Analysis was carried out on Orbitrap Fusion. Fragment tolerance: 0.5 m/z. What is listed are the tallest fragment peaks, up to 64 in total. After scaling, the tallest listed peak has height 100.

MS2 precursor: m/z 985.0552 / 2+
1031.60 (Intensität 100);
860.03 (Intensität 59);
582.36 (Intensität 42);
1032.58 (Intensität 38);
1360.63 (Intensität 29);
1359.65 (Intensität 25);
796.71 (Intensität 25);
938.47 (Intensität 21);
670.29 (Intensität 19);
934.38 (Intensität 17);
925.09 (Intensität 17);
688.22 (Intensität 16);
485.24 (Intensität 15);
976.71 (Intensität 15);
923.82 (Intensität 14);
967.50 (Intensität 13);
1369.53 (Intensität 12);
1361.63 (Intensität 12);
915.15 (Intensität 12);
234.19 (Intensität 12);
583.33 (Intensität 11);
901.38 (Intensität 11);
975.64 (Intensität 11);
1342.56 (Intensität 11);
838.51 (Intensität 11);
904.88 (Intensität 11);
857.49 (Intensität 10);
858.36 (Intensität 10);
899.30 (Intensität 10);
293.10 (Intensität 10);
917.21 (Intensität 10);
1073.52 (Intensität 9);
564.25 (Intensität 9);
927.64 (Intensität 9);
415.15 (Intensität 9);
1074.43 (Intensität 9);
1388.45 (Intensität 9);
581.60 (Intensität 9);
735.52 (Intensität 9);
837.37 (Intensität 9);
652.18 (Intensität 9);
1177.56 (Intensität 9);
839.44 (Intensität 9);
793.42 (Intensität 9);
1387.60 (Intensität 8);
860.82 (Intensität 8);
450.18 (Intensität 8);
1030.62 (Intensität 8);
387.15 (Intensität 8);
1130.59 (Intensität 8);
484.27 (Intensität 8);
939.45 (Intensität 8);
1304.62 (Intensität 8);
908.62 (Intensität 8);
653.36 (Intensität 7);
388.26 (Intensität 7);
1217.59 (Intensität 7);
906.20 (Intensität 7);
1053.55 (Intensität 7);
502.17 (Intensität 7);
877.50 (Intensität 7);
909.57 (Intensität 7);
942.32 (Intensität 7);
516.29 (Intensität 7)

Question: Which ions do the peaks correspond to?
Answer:
582.36,y5
837.37,y8 +PSA
1031.60,y10 +PP
516.29,y10 2+
1130.59,y11 +V
1217.59,y12 +S
1304.62,y13 +S
860.03,y17 2+
502.17,b5
938.47,b9
1387.60,b14
234.19,b2-NH3
387.15,b4-H2O
484.27,b5-H2O
1359.65,a14
485.24,b5-NH3 or y4
583.33,y5 13C
939.45,b9 13C
1032.58,y10 13C
1388.45,b14 13C

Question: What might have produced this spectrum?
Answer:
1. NK(+8.01)PGPYSSVPPPSAPPPK(+8.01)K(+8.01) [very high]

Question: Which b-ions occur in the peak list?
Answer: b5, b9 and b14.

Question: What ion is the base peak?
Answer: The signal at m/z 1031.60 is annotated y10: the last 10 residues (PPPSAPPPKK), charge 1+.

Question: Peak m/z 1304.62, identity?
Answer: What appears at m/z 1304.62 is y13, namely the last 13 residues (SSVPPPSAPPPKK), charge 1+.